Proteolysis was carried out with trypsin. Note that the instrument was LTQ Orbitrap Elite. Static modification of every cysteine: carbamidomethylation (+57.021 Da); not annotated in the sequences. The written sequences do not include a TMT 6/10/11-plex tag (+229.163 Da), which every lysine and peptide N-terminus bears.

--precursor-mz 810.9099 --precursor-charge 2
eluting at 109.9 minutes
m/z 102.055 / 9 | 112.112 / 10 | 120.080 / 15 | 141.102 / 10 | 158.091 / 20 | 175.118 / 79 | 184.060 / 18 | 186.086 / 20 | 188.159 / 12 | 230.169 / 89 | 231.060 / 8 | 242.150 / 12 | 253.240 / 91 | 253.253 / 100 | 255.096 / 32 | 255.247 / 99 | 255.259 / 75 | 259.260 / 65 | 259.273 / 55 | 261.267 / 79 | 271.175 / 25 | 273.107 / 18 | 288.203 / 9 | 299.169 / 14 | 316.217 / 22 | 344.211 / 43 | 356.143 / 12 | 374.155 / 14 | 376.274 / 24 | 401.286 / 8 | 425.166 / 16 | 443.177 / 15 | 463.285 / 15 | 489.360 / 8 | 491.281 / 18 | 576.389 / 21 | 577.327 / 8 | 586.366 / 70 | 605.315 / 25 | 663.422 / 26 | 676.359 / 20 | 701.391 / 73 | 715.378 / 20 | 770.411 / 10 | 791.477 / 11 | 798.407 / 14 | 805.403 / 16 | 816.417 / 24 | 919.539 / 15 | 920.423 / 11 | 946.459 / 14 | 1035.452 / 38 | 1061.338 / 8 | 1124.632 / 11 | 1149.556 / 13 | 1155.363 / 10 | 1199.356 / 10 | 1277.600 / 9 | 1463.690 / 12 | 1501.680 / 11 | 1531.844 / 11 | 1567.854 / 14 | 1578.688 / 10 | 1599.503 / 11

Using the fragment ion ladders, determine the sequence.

The precursor sits at m/z 810.9099 with charge 2+, so the neutral mass is 1619.805 Da.

y series, read from the C-terminus, beginning at water plus a proton (19.018):
y1 175.118: +156.100 = R
y2 288.203: +113.085 = L/I
y3 401.286: +113.083 = L/I
y5 586.366: +185.080 = tentatively A + N, or G + Q, order unknown
y6 701.391: +115.025 = D
y7 816.417: +115.026 = a mass that would fit D
y? 1277.600: +461.183 = unidentified residues
Spacing between the final y ion and MH+: 343.21 = N with the terminal +229.16

For the b series, read from the N-terminus and start from a proton (1.007):
b1 344.211: +343.204 = N with the terminal +229.16
b2 491.281: +147.070 = F
b3 605.315: +114.034 = N
b4 676.359: +71.044 = A
b5 805.403: +129.044 = E
b6 920.423: +115.020 = a mass that would fit D
b7 1035.452: +115.029 = D

These steps get as far as NFNAE(115.020 Da)D(185.080 Da)LLR, leaving the gaps open. Read L as L or I.

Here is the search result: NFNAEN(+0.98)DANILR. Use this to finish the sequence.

115.020: N(+0.98), 115.027 by calculation
185.080: AN, 185.080 by calculation
Calculated mass 1619.811 Da; observed 1619.805 Da.

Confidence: 0.99
What each peak is:
- Imm-E, 102.055
- Imm-F, 120.080
- y1-NH3, 158.091
- y1, 175.118
- cleaved tag, 230.169
- y2-NH3, 271.175
- y2, 288.203
- int ANI, 299.169
- a1, 316.217
- b1, 344.211
- y3, 401.286
- a2, 463.285
- b2, 491.281
- a3, 577.327
- y5, 586.366
- b3, 605.315
- b4, 676.359
- y6, 701.391
- y7-H2O, 798.407
- b5, 805.403
- y7, 816.417
- b6, 920.423
- b7, 1035.452
- y11, 1277.600